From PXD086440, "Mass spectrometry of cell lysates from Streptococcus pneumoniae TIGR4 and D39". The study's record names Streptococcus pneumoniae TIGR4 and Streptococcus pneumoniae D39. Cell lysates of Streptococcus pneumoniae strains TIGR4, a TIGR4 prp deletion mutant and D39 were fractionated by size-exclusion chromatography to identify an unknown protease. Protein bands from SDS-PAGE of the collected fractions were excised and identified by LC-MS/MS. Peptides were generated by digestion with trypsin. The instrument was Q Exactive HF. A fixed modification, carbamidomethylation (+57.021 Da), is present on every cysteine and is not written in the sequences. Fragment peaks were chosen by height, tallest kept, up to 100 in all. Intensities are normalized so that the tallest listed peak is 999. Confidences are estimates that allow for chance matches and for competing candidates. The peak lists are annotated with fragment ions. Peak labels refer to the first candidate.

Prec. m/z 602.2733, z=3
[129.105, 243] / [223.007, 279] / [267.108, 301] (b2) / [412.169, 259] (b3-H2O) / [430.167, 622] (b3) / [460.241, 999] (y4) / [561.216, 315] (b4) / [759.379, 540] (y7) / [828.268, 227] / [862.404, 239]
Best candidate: EHYMPTSAEGELPESK [0.90]
PTMs: none
Elemental formula: C77H117N19O29S
Monoisotopic mass: 1803.7985 Da
Precursor mass error: -0.3 ppm
Bonds covered: 5 of 15
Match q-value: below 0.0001
Organism: Streptococcus pneumoniae
Precursor neutral mass: 1803.798 Da
Residues whose order the peaks leave open: E1-H2, P5-E9, G10-L12, P13-K16